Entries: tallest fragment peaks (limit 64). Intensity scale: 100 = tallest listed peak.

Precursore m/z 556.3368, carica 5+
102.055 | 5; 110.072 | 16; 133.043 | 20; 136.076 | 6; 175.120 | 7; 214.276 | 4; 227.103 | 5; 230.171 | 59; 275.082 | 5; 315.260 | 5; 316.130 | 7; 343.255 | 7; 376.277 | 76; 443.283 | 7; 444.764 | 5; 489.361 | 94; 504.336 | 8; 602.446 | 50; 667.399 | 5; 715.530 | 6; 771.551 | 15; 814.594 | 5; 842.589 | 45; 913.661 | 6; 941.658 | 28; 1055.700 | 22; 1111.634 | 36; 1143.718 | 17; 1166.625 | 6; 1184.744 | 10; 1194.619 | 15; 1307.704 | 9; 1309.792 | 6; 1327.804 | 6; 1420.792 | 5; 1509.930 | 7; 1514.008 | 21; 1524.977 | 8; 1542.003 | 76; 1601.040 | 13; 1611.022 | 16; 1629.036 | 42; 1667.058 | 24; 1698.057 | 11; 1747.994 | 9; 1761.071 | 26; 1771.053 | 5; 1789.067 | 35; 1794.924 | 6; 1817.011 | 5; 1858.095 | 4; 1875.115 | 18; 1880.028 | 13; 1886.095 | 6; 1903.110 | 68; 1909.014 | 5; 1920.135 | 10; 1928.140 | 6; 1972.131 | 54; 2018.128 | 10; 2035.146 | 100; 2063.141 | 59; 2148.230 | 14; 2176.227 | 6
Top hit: [TMT6plex]-IAK[TMT6plex]AVNEK[TMT6plex]SC[Carbamidomethyl]NC[Carbamidomethyl]LLLK[TMT6plex], probability 99%
Formula: C111[13C]16H221N27[15N]4O32S2 | Theoretical neutral mass: 2776.6479 Da | Error: -0.1 ppm | Share of listed intensity explained: 74% | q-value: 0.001
Explained peaks:
102.055 | 5 <immonium E>; 110.072 | 16 <?>; 133.043 | 20 <immonium C(cam)>; 136.076 | 6 <?>; 175.120 | 7 <?>; 214.276 | 4 <?>; 227.103 | 5 <?>; 230.171 | 59 <intact tag>; 275.082 | 5 <internal-C[Carbamidomethyl]N>; 315.260 | 5 <a(1)>; 316.130 | 7 <?>; 343.255 | 7 <b(1)>; 376.277 | 76 <y(1)>; 443.283 | 7 <?>; 444.764 | 5 <?>; 489.361 | 94 <y(2)>; 504.336 | 8 <?>; 602.446 | 50 <y(3)>; 667.399 | 5 <?>; 715.530 | 6 <y(4)>; 771.551 | 15 <b(3)>; 814.594 | 5 <a(4)>; 842.589 | 45 <b(4)>; 913.661 | 6 <a(5)>; 941.658 | 28 <b(5)>; 1055.700 | 22 <b(6)>; 1111.634 | 36 <?>; 1143.718 | 17 <?>; 1166.625 | 6 <?>; 1184.744 | 10 <b(7)>; 1194.619 | 15 <?>; 1307.704 | 9 <?>; 1309.792 | 6 <?>; 1327.804 | 6 <?>; 1420.792 | 5 <?>; 1509.930 | 7 <?>; 1514.008 | 21 <a(8)>; 1524.977 | 8 <b(8)-NH3>; 1542.003 | 76 <b(8)>; 1601.040 | 13 <a(9)>; 1611.022 | 16 <b(9)-H2O>; 1629.036 | 42 <b(9)>; 1667.058 | 24 <?>; 1698.057 | 11 <?>; 1747.994 | 9 <?>; 1761.071 | 26 <a(10)>; 1771.053 | 5 <b(10)-H2O>; 1789.067 | 35 <b(10)>; 1794.924 | 6 <?>; 1817.011 | 5 <?>; 1858.095 | 4 <?>; 1875.115 | 18 <a(11)>; 1880.028 | 13 <?>; 1886.095 | 6 <b(11)-NH3>; 1903.110 | 68 <b(11)>; 1909.014 | 5 <?>; 1920.135 | 10 <?>; 1928.140 | 6 <?>; 1972.131 | 54 <?>; 2018.128 | 10 <?>; 2035.146 | 100 <a(12)>; 2063.141 | 59 <b(12)>; 2148.230 | 14 <a(13)>; 2176.227 | 6 <b(13)>

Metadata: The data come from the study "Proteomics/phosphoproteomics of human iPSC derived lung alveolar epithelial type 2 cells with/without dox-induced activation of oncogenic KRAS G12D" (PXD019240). Sample from Homo sapiens. Conditions of this sample: strain: iPSC line with NKX2-1 GFP and SFTPC tdTomato reporters; material: iPSC-derived alveolar epithelial type 2 cells; genotype: doxycycline-inducible KRAS G12D in AAVS1; extract: whole proteome; tmt mix: doxycycline vs vehicle. The peptides come from proteins digested with trypsin. Mass spectrometer: Q Exactive HF-X. Peaks come from MaxQuant's processed lists, in which most multiply charged fragments are given as 1+.